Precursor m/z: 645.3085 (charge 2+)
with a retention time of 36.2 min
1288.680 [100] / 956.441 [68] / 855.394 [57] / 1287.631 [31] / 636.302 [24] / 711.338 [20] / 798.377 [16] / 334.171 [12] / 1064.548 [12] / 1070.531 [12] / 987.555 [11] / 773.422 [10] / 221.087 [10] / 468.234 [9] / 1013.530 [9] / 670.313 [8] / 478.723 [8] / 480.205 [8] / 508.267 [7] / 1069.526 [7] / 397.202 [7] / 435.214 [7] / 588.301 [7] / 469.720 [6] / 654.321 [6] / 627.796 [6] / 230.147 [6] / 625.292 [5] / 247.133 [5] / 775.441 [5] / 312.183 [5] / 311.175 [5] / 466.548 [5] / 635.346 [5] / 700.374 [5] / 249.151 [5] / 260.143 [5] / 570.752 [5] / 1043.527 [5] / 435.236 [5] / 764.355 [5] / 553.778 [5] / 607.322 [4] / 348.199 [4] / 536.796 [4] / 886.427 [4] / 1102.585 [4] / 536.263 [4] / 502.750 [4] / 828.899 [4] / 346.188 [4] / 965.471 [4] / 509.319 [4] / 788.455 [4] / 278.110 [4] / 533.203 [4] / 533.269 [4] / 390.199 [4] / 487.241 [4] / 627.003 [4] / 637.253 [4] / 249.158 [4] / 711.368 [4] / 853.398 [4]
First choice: GYITGSGWASYK
Probability: 99%
Modifications: none
Formula: C60H84N14O18
Share of listed intensity explained: 40%
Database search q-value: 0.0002
Stretches of unproven order: G1-Y2, S10-K12
Peak identities:
1288.680 [100] unknown / 956.441 [68] y9 / 855.394 [57] y8 / 1287.631 [31] unknown / 636.302 [24] b7 / 711.338 [20] y6 / 798.377 [16] y7 / 334.171 [12] b3 / 1064.548 [12] unknown / 1070.531 [12] unknown / 987.555 [11] unknown / 773.422 [10] unknown / 221.087 [10] b2 / 468.234 [9] y4 / 1013.530 [9] unknown / 670.313 [8] unknown / 478.723 [8] y9^2 / 480.205 [8] unknown / 508.267 [7] unknown / 1069.526 [7] y10 / 397.202 [7] y3 / 435.214 [7] b4 / 588.301 [7] unknown / 469.720 [6] y9-18^2 / 654.321 [6] y5 / 627.796 [6] unknown / 230.147 [6] unknown / 625.292 [5] unknown / 247.133 [5] unknown / 775.441 [5] unknown / 312.183 [5] unknown / 311.175 [5] unknown / 466.548 [5] unknown / 635.346 [5] unknown / 700.374 [5] unknown / 249.151 [5] unknown / 260.143 [5] unknown / 570.752 [5] unknown / 1043.527 [5] unknown / 435.236 [5] unknown / 764.355 [5] unknown / 553.778 [5] unknown / 607.322 [4] unknown / 348.199 [4] unknown / 536.796 [4] unknown / 886.427 [4] unknown / 1102.585 [4] unknown / 536.263 [4] unknown / 502.750 [4] unknown / 828.899 [4] unknown / 346.188 [4] unknown / 965.471 [4] unknown / 509.319 [4] unknown / 788.455 [4] unknown / 278.110 [4] unknown / 533.203 [4] unknown / 533.269 [4] unknown / 390.199 [4] unknown / 487.241 [4] unknown / 627.003 [4] unknown / 637.253 [4] unknown / 249.158 [4] unknown / 711.368 [4] unknown / 853.398 [4] unknown

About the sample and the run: Proteolytic enzyme: trypsin.